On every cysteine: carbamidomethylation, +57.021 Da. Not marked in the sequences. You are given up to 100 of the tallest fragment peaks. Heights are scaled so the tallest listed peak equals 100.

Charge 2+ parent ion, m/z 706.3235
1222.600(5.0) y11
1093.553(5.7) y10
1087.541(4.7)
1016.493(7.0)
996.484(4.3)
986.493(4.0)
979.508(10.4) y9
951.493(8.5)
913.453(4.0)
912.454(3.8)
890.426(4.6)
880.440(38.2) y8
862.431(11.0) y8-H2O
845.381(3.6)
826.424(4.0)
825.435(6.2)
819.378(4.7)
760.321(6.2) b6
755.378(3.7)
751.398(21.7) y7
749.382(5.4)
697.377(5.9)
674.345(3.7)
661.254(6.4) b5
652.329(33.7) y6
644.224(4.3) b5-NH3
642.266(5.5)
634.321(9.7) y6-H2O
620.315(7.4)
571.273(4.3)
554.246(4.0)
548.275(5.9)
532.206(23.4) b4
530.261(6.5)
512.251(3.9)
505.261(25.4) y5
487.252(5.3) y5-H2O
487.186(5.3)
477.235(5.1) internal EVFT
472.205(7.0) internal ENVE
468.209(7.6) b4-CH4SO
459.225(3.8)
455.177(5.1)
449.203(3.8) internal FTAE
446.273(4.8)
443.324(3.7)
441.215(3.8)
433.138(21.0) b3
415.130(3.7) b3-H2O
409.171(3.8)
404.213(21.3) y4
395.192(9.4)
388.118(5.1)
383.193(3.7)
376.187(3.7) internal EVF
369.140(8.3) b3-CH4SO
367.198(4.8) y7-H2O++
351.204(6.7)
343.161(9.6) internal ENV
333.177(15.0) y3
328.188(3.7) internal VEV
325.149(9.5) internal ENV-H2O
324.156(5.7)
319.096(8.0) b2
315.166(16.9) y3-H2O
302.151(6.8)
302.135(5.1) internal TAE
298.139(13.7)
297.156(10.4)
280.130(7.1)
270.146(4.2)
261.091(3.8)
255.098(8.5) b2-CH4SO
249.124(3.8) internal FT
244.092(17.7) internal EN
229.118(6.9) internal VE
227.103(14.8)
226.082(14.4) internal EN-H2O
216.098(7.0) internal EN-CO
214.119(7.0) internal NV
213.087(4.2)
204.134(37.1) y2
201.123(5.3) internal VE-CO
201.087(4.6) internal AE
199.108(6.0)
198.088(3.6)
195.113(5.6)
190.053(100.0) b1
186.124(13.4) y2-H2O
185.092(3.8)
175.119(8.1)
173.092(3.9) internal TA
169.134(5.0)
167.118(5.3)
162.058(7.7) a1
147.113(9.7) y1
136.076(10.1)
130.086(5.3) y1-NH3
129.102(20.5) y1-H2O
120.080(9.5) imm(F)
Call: [Acetyl]-M[Oxidation]ENVEVFTAEGK (99%)
Molecular formula: C60H94N14O23S | Error: -0.9 ppm | Cleavages seen: 11 of 11 | From protein: Histone-lysine N-methyltransferase SMYD1 (SMYD1, Q8NB12) | Species: Homo sapiens | Observed mass: 1410.632 Da | Order not fixed by the main ion series: none

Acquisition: organism=Homo sapiens. The sample: clinical group: histologically normal; time: fetal; material: heart; extract: basic reversed-phase peptide fractionation; method: basic reversed-phase fractionation, LTQ Orbitrap Elite; fraction: 22. The protease used was trypsin. Fragmentation | HCD.